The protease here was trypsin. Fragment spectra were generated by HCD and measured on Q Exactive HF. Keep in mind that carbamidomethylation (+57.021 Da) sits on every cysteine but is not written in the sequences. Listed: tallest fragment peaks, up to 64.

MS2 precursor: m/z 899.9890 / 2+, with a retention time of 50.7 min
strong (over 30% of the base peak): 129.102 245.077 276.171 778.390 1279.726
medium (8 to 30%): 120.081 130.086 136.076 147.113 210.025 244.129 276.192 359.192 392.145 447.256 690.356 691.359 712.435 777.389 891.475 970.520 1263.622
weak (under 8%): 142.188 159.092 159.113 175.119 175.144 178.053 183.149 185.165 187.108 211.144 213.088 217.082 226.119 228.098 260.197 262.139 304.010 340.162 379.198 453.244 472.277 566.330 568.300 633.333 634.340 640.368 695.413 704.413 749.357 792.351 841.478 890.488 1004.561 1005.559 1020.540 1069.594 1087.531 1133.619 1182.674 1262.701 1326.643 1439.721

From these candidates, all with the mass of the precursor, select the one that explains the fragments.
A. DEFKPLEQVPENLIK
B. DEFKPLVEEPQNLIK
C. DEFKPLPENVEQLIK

DEFKPLVEEPQNLIK, candidate B. Count of matched b and y ions: 9 for A, 13 for B and 9 for C.

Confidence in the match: confident
Ions assigned: y1-H2O 129.102; y11 1279.726; b2 245.077; y6 712.435; imm F 120.081; prec-NH3++ 891.475; y1 147.113; y8 970.520; b3 392.145; y1-NH3 130.086; y9 1069.594; b9 1087.531; y12++ 704.413; a2 217.082; PQN internal 340.162; y2 260.197; y7 841.478; PQNL internal 453.244; PLVEE internal 568.300; y10 1182.674; y6-NH3 695.413; y11++ 640.368; y11-NH3 1262.701; PQNLI internal 566.330